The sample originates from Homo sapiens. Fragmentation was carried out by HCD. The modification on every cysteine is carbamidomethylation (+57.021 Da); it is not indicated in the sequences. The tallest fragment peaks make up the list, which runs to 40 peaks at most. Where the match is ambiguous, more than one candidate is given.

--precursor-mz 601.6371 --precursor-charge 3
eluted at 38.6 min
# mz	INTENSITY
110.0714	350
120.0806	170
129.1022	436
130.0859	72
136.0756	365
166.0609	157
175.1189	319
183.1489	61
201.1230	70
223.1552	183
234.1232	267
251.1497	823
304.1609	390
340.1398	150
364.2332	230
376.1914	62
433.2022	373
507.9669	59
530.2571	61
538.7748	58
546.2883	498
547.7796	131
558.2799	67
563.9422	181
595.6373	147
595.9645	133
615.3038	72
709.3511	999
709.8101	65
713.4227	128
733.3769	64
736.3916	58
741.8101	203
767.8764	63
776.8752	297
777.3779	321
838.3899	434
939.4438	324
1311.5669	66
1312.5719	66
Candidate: LHLKEDQTEYLEER
P(correct): 99%
Close rivals: n/a
Elemental formula: C78H123N21O28 | Matched intensity: 76% | Bonds covered: 12 of 13 | Precursor neutral mass: 1801.889 Da | Stretches of unproven order: E5-D6
Ions assigned:
- 110.07: immonium H
- 136.08: immonium Y
- 175.12: y1
- 223.16: a2
- 251.15: b2
- 304.16: y2
- 364.23: b3
- 433.20: y3
- 538.77: b9-H2O(2+)
- 546.29: y4
- 547.78: b9(2+)
- 563.94: y13(3+)
- 595.64: precursor-H2O(3+)
- 595.96: precursor-NH3(3+)
- 709.35: y5
- 736.39: b6
- 767.88: y12-H2O(2+)
- 776.88: y12(2+)
- 777.38: y12(2+) M+1
- 838.39: y6
- 939.44: y7
- 1311.57: y10
- 1312.57: y10 M+1